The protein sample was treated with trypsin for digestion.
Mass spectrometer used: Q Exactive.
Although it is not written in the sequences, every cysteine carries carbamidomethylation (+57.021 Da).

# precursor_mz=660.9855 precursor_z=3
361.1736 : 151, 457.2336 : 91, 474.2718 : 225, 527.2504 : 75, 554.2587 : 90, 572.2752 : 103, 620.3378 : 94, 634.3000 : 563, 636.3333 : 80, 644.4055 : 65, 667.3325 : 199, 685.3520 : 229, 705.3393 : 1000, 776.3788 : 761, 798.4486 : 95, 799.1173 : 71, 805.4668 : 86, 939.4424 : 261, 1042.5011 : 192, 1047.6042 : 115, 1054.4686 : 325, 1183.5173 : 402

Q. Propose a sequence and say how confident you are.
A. {"IDAANSLIEDYAACLEGR": 0.99}

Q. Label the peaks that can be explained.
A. 474.2718 (y4), 554.2587 (b6-H2O), 572.2752 (b6), 634.3000 (y5), 667.3325 (b7-H2O), 685.3520 (b7), 705.3393 (y6), 776.3788 (y7), 798.4486 (b8), 939.4424 (y8), 1042.5011 (b10), 1054.4686 (y9), 1183.5173 (y10)

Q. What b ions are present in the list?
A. b6, b7, b8 and b10.